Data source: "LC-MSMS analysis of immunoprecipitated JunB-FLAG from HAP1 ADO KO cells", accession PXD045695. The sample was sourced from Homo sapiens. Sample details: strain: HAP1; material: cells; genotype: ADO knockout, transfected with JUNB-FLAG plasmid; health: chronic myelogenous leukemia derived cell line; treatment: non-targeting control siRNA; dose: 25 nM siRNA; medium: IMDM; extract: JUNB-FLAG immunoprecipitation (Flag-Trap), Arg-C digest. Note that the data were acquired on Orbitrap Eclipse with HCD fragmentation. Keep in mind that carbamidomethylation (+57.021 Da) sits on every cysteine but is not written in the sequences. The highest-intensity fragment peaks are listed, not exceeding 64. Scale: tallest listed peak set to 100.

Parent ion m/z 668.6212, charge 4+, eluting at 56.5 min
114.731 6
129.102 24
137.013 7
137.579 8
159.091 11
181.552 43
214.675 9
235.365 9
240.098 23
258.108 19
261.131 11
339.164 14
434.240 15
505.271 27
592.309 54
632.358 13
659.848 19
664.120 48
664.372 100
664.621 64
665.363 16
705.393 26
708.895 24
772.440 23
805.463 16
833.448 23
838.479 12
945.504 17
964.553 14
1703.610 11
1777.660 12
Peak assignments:
  434.240 y4
  505.271 y5 +A
  592.309 y6 +S
  705.393 y7 +L
  833.448 y8 +Q
  708.895 y13 2+
  945.504 y17 2+
  772.440 y21 3+
  805.463 y22 3+ +V
  258.108 b2 +EQ
  240.098 b2-H2O
  339.164 b3-H2O
  664.120 p-H2O 4+
  664.372 p-NH3 4+
  664.621 p-NH3 4+ isotope
Proposed sequence: EQVLKALSEEKDVLKQQLSAATSR (confidence 90%)
Modifications: none
Molecular formula: C114H199N33O40
Theoretical neutral mass: 2670.4552 Da
Mass error: +0.2 ppm
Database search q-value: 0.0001
Species: Homo sapiens
Order not fixed by the main ion series: E1-Q2, L4-L7, S8-K11, D12-Q16, A21-R24